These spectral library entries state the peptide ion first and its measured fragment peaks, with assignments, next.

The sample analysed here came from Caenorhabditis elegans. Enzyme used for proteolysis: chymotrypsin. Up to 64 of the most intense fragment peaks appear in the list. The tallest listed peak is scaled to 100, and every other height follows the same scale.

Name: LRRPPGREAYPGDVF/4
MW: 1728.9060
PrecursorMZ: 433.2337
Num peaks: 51
149.060 1
155.082 2 internal PG
166.087 36 y_1
188.071 1
198.124 3
253.166 3 b_2-NH3
263.140 27
270.109 18 internal PGD
270.193 1 b_2
384.273 4
398.299 1 a_3
426.295 5 b_3
724.382 2 b_13-H2O++
743.385 1
771.379 1
791.502 3
816.498 2 b_7-NH3
833.524 3 b_7
917.545 3
934.571 3 a_8
945.540 8 b_8-NH3
962.567 4 b_8
968.495 1
988.582 8
999.550 3
1005.609 3 a_9
1016.579 20 b_9-NH3
1033.605 6 b_9
1040.480 5
1126.651 4
1151.646 31
1162.611 1
1168.673 24 a_10
1179.641 40 b_10-NH3
1196.580 1
1196.668 12 b_10
1265.727 2 a_11
1293.722 4 b_11
1305.722 2
1322.747 2 a_12
1333.718 9 b_12-NH3
1350.743 16 b_12
1367.769 12
1376.756 4
1393.785 26
1405.739 1
1423.748 4
1431.722 1
1448.745 18 b_13-NH3
1465.771 100 b_13
1536.844 1
Estimated confidence: 0.99

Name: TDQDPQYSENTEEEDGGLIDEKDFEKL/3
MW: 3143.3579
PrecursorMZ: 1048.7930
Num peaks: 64
171.077 19
189.087 26 a_2
198.087 13 internal NT-H2O
198.124 14 internal PQ-CO
201.123 16
216.098 27 internal NT
226.082 27
226.119 95 internal PQ
234.108 16
240.135 43
244.093 100 internal DQ
260.198 37 y_2
303.101 14
324.120 13
327.130 20 b_3-H2O
341.146 28 internal QDP
342.094 26
345.140 18 b_3
359.120 39 internal DQD
374.139 14
389.183 31 internal PQY
425.132 15
431.160 20
442.156 12 b_4-H2O
458.203 11
460.168 32 b_4
476.215 17 internal PQYS
488.202 14 internal DEKD
520.240 11 internal EKDF
521.083 12
536.309 30 y_4
587.246 11
601.289 13
651.335 33 y_5
673.232 12
719.299 12 internal PQYSEN
764.311 16
777.379 11
779.432 29 y_6
834.330 13
848.344 23 b_7
866.354 12
868.127 11
877.401 19
892.407 13
897.237 11
908.476 42 y_7
949.390 12
1022.934 12
1023.502 61 y_8
1104.517 16
1136.585 34 y_9
1140.035 12
1149.021 20 y_20++
1249.671 24 y_10
1306.692 16 y_11
1335.098 15
1363.712 70 y_12
1478.735 31 y_13
1607.783 19 y_14
1736.834 20 y_15
1865.871 11 y_16
2460.116 13 y_21
2685.209 26 y_23
Estimated confidence: 0.99

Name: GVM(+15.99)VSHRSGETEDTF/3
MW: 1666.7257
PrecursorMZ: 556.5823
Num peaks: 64
155.118 8
156.077 11
157.097 25 b_2
166.086 100 y_1
171.077 5
173.092 8
182.081 7
189.087 8
217.082 6
219.116 16
231.098 6
240.135 22 b_3-CH4SO
247.112 11
249.124 7 y_2-H2O
258.109 9
267.134 18 y_2
304.133 48 b_3
346.125 5 internal TED
355.198 6
364.151 9 y_3-H2O
464.229 6 b_9++
500.211 6
536.274 10
652.301 5
654.297 8
656.341 5
774.353 5
775.323 16
836.403 13
882.384 7
884.389 8
900.402 8
912.382 24
981.405 6
983.452 6
992.493 12 b_10-CH4SO
995.419 5
999.413 51
1056.471 11
1056.493 16 b_10
1066.492 6
1075.528 5
1082.452 12
1093.540 8 b_11-CH4SO
1098.480 29
1100.465 10
1130.492 8
1139.532 8 b_11-H2O
1155.517 5
1157.537 10 b_11
1181.520 36
1222.582 11 b_12-CH4SO
1245.518 25
1258.582 5 a_12
1268.568 8 b_12-H2O
1286.580 9 b_12
1319.602 10
1328.699 5
1337.610 46 b_13-CH4SO
1383.603 9 b_13-H2O
1401.610 46 b_13
1420.651 5
1473.661 5
1484.648 7 b_14-H2O
Estimated confidence: 0.99

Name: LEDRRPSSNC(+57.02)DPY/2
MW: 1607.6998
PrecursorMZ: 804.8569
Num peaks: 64
185.092 2 internal PS
213.087 1 internal DP
215.139 4 a_2
243.134 3 b_2
276.065 2 internal C(+57.02)D
279.134 17 y_2
317.113 2
359.124 2
390.109 1 internal NC(+57.02)D
394.160 1 y_3
415.706 2
457.748 1
471.244 1 b_8++
477.140 2 internal SNC(+57.02)D
510.746 1
536.218 2
576.301 1
625.341 2
628.342 6
648.281 1
653.337 5 b_5-NH3
656.789 4 b_11-H2O++
661.226 5 internal PSSNC(+57.02)D
670.363 3 b_5
795.851 1 prec-H2O++
817.325 2
819.409 2
837.423 2 b_7-NH3
901.443 4
924.455 2 b_8-NH3
939.357 1 y_8
956.401 5
958.504 2
973.427 31
1010.497 1
1016.471 3
1027.523 3 a_9
1038.496 5 b_9-NH3
1054.408 1
1055.521 2 b_9
1071.427 4
1088.455 13
1170.529 2
1187.559 5 a_10
1198.541 2
1200.469 3
1215.558 3 b_10
1222.544 2
1232.582 3
1239.570 2
1241.561 2
1251.553 7 y_10
1258.595 20
1270.541 2
1287.585 1
1288.554 1
1296.531 1
1296.549 3
1300.571 1
1313.557 18 b_11-NH3
1330.581 100 b_11
1366.580 4 y_11
1445.644 4
1591.706 2
Estimated confidence: 0.99

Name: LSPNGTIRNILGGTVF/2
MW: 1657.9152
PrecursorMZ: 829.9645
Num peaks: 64
166.086 17 y_1
173.127 29 a_2
198.087 15 internal GGT-H2O
201.123 17 b_2
212.102 24
216.097 11 internal GGT
240.134 9
265.154 25 y_2
269.160 21
297.155 16
311.171 11
315.166 8 internal GGTV
377.203 12
425.233 8
463.264 8
476.290 11
490.287 18
538.796 6
632.344 11
736.373 7
753.402 18
838.489 43
849.458 11
866.484 63
882.517 8
925.524 9 a_9
951.574 18
953.517 30 b_9
962.542 8
965.554 16
976.559 12 y_9
979.568 35
1036.594 15
1038.605 29 a_10
1048.590 9 b_10-H2O
1063.564 7
1065.617 13
1066.603 26 b_10
1079.596 12
1089.640 9 y_10
1093.610 30
1097.604 6
1150.644 14
1151.690 36 a_11
1158.638 10
1166.665 30
1176.649 100
1179.684 26 b_11
1180.655 8
1190.690 9 y_11
1194.659 33
1236.707 13 b_12
1247.712 35 y_12
1247.722 12
1263.684 9
1265.736 17 a_13
1275.720 9 b_13-H2O
1293.729 25 b_13
1350.753 12
1361.755 21 y_13
1366.782 28 a_14
1376.767 22 b_14-H2O
1394.776 15 b_14
1458.808 34 y_14
Estimated confidence: 0.99